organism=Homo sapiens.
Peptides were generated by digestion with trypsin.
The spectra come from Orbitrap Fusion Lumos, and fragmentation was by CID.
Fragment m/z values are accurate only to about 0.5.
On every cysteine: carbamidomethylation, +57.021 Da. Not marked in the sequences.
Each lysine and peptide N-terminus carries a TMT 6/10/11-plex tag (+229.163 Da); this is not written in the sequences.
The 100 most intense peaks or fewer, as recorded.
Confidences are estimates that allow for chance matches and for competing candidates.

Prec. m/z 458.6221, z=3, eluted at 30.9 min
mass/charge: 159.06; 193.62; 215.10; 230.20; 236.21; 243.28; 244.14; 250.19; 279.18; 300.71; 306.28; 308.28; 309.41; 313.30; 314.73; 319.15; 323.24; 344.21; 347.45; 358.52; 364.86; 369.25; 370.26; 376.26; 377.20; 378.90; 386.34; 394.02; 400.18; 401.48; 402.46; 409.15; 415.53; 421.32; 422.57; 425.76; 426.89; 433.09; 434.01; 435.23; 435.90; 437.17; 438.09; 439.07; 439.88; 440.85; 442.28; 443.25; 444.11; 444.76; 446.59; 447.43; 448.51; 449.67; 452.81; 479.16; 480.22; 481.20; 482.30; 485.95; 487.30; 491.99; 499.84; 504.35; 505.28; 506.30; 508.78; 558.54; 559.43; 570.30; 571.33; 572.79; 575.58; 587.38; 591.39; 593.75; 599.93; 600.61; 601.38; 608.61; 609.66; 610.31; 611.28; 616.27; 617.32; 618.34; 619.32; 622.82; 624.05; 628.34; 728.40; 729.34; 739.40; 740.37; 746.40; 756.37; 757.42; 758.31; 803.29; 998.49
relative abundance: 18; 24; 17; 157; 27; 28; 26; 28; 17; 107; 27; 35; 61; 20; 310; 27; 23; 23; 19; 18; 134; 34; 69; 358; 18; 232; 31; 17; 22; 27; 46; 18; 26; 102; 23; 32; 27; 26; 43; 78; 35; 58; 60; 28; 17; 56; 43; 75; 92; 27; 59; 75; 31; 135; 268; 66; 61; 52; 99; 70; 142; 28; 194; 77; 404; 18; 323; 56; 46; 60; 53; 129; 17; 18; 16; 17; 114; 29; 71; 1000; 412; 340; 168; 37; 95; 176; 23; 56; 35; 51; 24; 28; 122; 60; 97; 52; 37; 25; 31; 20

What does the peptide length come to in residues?
7 amino acid residues.

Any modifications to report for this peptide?
Modifications to report: none.

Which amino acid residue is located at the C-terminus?
Lysine [K].

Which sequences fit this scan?
RLEQLEK
Certainty: 0.95
Competing matches: none close

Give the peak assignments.
314.73: b3(2+) | 364.86: y4-18(2+) | 376.26: y1 | 377.20: y1+i | 378.90: b4(2+) | 386.34: b1 | 435.23: b5(2+) | 452.81: parent-18(3+) | 482.30: b2-17 | 487.30: y2-18 | 499.84: b6(2+) | 505.28: y2 | 506.30: y2+i | 601.38: y3-17 | 610.31: b3-18 | 611.28: b3-18+i | 618.34: y3 | 619.32: y3+i | 628.34: b3 | 739.40: b4-17 | 740.37: b4-17+i | 746.40: y4 | 756.37: b4 | 998.49: b6